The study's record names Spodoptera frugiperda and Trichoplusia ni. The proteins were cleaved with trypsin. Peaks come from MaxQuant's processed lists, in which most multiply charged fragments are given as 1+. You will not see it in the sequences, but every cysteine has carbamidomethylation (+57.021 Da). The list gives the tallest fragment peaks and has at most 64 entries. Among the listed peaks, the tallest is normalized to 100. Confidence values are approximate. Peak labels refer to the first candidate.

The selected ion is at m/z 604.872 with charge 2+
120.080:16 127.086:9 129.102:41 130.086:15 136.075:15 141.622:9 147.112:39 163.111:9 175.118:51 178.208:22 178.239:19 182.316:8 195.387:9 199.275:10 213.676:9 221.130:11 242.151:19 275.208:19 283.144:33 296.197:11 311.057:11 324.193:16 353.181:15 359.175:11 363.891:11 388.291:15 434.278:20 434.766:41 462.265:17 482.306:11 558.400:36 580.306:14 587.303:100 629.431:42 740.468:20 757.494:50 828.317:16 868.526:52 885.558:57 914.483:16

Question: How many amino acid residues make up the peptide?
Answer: The peptide has 11 residues.

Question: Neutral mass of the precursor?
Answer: 1207.729 Da = 2 × (m/z − 1.00728).

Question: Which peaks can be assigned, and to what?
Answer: 885.558 (y8), 868.526 (y8-NH3), 757.494 (y7), 629.431 (y6), 129.102 (y1-H2O), 434.766 (y8-NH3++), 147.112 (y1), 558.400 (y5), 740.468 (y7-NH3), 275.208 (y2), 242.151 (int IQ), 324.193 (b3), 388.291 (y3), 130.086 (y1-NH3), 580.306 (b5), 296.197 (a3)

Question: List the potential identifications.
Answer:
- (pyro)-QVIQQAGLLKK (99%)